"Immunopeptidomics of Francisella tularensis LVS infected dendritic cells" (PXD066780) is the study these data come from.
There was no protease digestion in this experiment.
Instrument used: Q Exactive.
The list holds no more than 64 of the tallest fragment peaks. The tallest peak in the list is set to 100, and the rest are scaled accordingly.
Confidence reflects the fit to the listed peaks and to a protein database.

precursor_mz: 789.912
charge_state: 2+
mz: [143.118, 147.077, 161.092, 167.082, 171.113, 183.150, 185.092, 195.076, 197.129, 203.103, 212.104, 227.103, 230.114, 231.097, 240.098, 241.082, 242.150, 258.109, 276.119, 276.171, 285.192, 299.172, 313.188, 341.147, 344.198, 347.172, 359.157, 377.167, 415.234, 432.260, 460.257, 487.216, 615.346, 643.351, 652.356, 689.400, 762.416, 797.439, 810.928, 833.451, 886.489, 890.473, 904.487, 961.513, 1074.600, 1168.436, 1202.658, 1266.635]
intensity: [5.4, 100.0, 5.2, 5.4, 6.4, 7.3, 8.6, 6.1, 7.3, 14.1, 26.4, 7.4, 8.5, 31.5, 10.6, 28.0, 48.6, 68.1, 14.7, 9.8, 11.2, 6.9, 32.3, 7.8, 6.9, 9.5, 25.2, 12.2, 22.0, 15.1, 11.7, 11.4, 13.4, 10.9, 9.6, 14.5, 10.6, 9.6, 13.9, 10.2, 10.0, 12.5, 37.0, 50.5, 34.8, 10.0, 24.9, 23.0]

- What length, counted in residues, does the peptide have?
  Peptide length = 15 residues.

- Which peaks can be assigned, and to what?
  147.08 = y1 +Q, 276.12 = y2 +E, 377.17 = y3 +T, 1266.64 = y11, 242.15 = b3 +AGL, 313.19 = b4 +A, 460.26 = b5 +F, 689.40 = b7 +KT, 904.49 = b9 +SQ, 961.51 = b10 +G, 1074.60 = b11 +L, 1202.66 = b12 +Q, 652.36 = b13++ +T, 258.11 = y2-H2O, 359.16 = y3-H2O, 487.22 = y4-H2O, 886.49 = b9-H2O, 643.35 = b13-H2O++, 285.19 = a4, 432.26 = a5, 143.12 = int(GL-CO), 171.11 = int(GL), 203.10 = int(TE-CO), 212.10 = int(QT-H2O), 230.11 = int(QT), 231.10 = int(TE), 276.17 = int(FK), 299.17 = int(QGL)

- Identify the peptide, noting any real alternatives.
  AGLAFKTSQGLQTEQ
Estimated probability: 0.99